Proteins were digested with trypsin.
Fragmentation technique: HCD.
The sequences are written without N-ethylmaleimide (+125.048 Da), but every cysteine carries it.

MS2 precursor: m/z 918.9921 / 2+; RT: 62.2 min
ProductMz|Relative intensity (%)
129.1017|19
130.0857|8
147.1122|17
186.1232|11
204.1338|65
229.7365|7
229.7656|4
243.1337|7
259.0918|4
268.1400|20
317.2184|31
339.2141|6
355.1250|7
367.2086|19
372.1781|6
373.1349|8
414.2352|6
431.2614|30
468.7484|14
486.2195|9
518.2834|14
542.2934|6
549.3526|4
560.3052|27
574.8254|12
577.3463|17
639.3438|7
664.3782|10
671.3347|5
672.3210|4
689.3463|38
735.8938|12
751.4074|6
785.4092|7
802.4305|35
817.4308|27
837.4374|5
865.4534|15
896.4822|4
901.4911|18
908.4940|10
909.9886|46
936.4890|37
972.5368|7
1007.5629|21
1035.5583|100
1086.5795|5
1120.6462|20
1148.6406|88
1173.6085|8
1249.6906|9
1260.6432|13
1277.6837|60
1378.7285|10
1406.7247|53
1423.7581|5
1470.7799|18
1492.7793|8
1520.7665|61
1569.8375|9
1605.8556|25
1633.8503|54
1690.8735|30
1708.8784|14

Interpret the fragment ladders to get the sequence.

Since the precursor at m/z 918.9921 has charge 2+, its neutral mass is 1835.970 Da.

The y series is read from the C-terminus and starts from water plus a proton (19.018):
y1 147.1122: +128.0944 = K
y2 204.1338: +57.0216 = G
y3 317.2184: +113.0846 = L/I
y4 431.2614: +114.0430 = N
y5 560.3052: +129.0438 = E
y6 689.3463: +129.0411 = E
y7 802.4305: +113.0842 = L/I
y8 901.4911: +99.0606 = V
y9 972.5368: +71.0457 = A
y10 1086.5795: +114.0427 = N
y11 1173.6085: +87.0290 = S
y12 1260.6432: +87.0347 = S
y14 1470.7799: +210.1367 = tentatively L/I + P, order unknown
y15 1569.8375: +99.0576 = V
Remainder from the last y ion to MH+: 267.14 = a gap, left open

b ions read from the N-terminal end; the starting point is a proton (1.007):
b 268.1400: +267.1327 = a gap, left open
b 367.2086: +99.0686 = V
b 577.3463: +210.1377 = tentatively L/I + P, order unknown
b 664.3782: +87.0319 = S
b 751.4074: +87.0292 = S
b 865.4534: +114.0460 = N
b 936.4890: +71.0356 = A
b 1035.5583: +99.0693 = V
b 1148.6406: +113.0823 = L/I
b 1277.6837: +129.0431 = E
b 1406.7247: +129.0410 = E
b 1520.7665: +114.0418 = N
b 1633.8503: +113.0838 = L/I
b 1690.8735: +57.0232 = G
Remaining mass between the last b ion and MH+ - H2O: 128.09 = K

Putting the steps together: [267.1327]V[210.1377]SSNAVLEENLGK. This is not a full sequence. Read L as L or I.

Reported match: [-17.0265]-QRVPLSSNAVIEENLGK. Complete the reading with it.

267.1327: [-17.0265]-QR, 267.133 by calculation
210.1377: PL, 210.137 by calculation
The whole peptide comes to 1835.974 Da, against 1835.970 measured.

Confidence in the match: high, 99%
Explained peaks: 129.1017 y1-H2O+ | 130.0857 y1-NH3+ | 147.1122 y1+ | 186.1232 y2-H2O+ | 204.1338 y2+ | 243.1337 int. IE | 259.0918 int. EE | 268.1400 b2+ | 317.2184 y3+ | 339.2141 a3+ | 355.1250 int. EEN-H2O | 367.2086 b3+ | 372.1781 int. IEE | 373.1349 int. EEN | 414.2352 y4-NH3+ | 431.2614 y4+ | 468.7484 b9++ | 486.2195 int. IEEN | 518.2834 b10++ | 542.2934 y5-H2O+ | 549.3526 a5+ | 560.3052 y5+ | 574.8254 b11++ | 577.3463 b5+ | 639.3438 b12++ | 664.3782 b6+ | 671.3347 y6-H2O+ | 672.3210 y6-NH3+ | 689.3463 y6+ | 735.8938 y14++ | 751.4074 b7+ | 785.4092 y7-NH3+ | 802.4305 y7+ | 817.4308 b15++ | 865.4534 b8+ | 901.4911 y8+ | 908.4940 a9+ | 909.9886 prec-H2O++ | 936.4890 b9+ | 972.5368 y9+ | 1007.5629 a10+ | 1035.5583 b10+ | 1086.5795 y10+ | 1120.6462 a11+ | 1148.6406 b11+ | 1173.6085 y11+ | 1249.6906 a12+ | 1260.6432 y12+ | 1277.6837 b12+ | 1378.7285 a13+ | 1406.7247 b13+ | 1470.7799 y14+ | 1492.7793 a14+ | 1520.7665 b14+ | 1569.8375 y15+ | 1605.8556 a15+ | 1633.8503 b15+ | 1690.8735 b16+